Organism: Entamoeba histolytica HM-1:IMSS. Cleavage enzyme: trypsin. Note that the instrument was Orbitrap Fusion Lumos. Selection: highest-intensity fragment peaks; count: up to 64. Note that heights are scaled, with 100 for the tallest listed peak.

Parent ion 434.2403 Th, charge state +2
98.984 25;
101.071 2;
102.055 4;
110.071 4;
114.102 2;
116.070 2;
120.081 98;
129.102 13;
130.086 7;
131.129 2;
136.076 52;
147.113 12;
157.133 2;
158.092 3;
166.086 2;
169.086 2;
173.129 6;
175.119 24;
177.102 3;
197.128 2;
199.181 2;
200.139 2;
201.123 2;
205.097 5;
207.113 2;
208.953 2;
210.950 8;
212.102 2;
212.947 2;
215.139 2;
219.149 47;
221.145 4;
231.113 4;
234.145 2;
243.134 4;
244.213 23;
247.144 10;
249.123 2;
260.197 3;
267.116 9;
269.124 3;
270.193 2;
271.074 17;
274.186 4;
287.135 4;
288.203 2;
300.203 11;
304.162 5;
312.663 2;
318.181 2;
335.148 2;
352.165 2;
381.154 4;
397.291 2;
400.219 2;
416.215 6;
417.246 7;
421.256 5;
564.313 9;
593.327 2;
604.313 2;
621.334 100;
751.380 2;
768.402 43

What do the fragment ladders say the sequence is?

The precursor, m/z 434.2403 with charge state 2+, has neutral mass 866.466 Da.

y fragments, read from the C-terminus, starting with one water and one proton (19.018):
y1 175.119: +156.101 = R
y3 417.246: +242.127 = a gap consistent with E + L/I, or K + N
y5 621.334: +204.088 = a gap consistent with F + G
y6 768.402: +147.068 = F
From the last y ion up to MH+: 99.07 = V

Series: b; read from: N-terminus; start: a proton (1.007):
b2 247.144: +246.137 = a gap consistent with F + V
b3 304.162: +57.018 = G
b5 564.313: +260.151 = a gap consistent with F + L/I
Last b -> MH+ - H2O (whole peptide): 285.15 = a gap consistent with E + R, or V + W

The complement of y 417.246 lies 147.07 from b 304.162: F
The complement of y 417.246 lies 113.08 from b 564.313: L/I
The complement of y 175.119 lies 129.05 from b 564.313: E

Record: peptide VFGFIER, matched; mass 866.465 Da, calculated. The masses do not tell L from I, so that choice is not read from the ladders.

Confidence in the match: 99%
Fragment ions: 175.12 (y1 +R), 417.25 (y3 +IE), 621.33 (y5 +GF), 768.40 (y6 +F), 247.14 (b2 +VF), 304.16 (b3 +G), 564.31 (b5 +FI), 158.09 (y1-NH3), 287.14 (y2-NH3), 400.22 (y3-NH3), 604.31 (y5-NH3), 751.38 (y6-NH3), 219.15 (a2), 177.10 (internal-FG-CO), 205.10 (internal-FG), 215.14 (internal-IE-CO), 243.13 (internal-IE), 318.18 (internal-GFI), 352.17 (internal-FGF), 102.06 (imm(E)), 120.08 (imm(F))